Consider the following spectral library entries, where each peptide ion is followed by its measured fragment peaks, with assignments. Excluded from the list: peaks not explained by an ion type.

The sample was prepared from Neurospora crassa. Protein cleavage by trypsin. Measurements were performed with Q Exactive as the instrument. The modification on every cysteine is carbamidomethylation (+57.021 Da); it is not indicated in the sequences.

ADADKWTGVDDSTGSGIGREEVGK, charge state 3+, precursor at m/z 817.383
> 129.103|100 = y1-H2O
> 130.087|17 = y1-NH3
> 147.113|23 = y1
> 159.077|14 = a2
> 159.092|16 = immonium W
> 187.072|30 = b2
> 204.135|40 = y2
> 244.129|17 = internal DK
> 258.109|13 = b3
> 303.204|18 = y3
> 373.137|15 = b4
> 638.826|14 = y13 2+
> 687.308|20 = b6
> 774.418|25 = y7
> 788.352|10 = b7
> 831.894|15 = y17 2+
> 845.375|10 = b8
> 882.425|30 = y18 2+
> 944.516|19 = y9
> 975.453|15 = y19 2+
> 1031.542|11 = y10
> 1088.572|30 = y11
> 1189.605|13 = y12
> 1276.628|10 = y13
Reliability: 99%